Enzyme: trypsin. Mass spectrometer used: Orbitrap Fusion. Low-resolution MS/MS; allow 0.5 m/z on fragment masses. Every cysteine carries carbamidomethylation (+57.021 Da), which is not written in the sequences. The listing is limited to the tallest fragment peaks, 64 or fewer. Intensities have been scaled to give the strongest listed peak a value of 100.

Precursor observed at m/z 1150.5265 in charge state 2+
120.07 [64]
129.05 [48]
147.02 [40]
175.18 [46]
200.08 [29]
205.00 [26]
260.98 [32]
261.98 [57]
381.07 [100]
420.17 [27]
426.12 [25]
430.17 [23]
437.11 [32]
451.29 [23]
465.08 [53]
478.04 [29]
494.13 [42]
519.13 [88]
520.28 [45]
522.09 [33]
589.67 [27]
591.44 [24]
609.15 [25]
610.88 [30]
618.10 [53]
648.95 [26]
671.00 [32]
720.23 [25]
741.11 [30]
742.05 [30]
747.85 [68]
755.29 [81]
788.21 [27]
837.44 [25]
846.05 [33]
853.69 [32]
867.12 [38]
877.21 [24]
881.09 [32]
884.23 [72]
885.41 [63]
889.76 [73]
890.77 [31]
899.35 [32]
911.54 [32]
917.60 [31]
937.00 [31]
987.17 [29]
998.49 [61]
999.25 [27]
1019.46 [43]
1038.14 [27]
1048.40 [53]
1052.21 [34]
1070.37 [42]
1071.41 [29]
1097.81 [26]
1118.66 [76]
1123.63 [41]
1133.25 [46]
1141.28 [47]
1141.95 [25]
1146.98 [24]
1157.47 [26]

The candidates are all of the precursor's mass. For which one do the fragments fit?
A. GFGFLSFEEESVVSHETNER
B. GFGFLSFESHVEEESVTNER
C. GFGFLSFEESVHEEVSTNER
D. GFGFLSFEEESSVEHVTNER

D
b and y ion matches: 13 for A, 12 for B, 11 for C and 16 for D.

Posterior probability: 0.99
Assignments: 120.07 is immonium F, 175.18 is y1, 205.00 is b2, 261.98 is b3, 519.13 is y4, 522.09 is b5, 609.15 is b6, 618.10 is y5, 755.29 is y6, 837.44 is y14-H2O^2+, 884.23 is y7, 889.76 is y15^2+, 1048.40 is y18^2+, 1070.37 is y9, 1071.41 is y9 13C, 1141.28 is precursor-H2O^2+, 1157.47 is y10